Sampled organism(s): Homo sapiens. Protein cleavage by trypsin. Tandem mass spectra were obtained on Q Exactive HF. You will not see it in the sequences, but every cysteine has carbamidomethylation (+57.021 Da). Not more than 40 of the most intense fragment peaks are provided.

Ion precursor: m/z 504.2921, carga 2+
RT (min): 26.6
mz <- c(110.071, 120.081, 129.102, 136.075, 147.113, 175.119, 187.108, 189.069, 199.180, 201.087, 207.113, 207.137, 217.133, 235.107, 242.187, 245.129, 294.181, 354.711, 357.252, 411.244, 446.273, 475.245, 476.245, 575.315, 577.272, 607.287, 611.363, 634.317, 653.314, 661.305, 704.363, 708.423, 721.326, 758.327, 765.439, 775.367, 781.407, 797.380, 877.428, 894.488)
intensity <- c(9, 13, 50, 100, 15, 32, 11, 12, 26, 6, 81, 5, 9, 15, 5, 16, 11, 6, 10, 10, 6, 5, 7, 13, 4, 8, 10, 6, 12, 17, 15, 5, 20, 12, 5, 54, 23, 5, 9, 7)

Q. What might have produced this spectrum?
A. ILKETEFK
Confidence: almost certain

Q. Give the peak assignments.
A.
129.102 y1-H2O
199.180 a2
781.407 y6
147.113 y1
120.081 imm. F
653.314 y5
294.181 y2
894.488 y7

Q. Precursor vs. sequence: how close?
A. By calculation the m/z is 504.2922, which means an error of -0.2 ppm.

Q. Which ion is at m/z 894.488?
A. m/z 894.488 is labelled y7, which refers to the last 7 residues (LKETEFK), charge 1+.

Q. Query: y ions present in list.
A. y1, y2, y5, y6 and y7.

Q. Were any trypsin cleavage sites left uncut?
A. Missed sites: 1, after K3.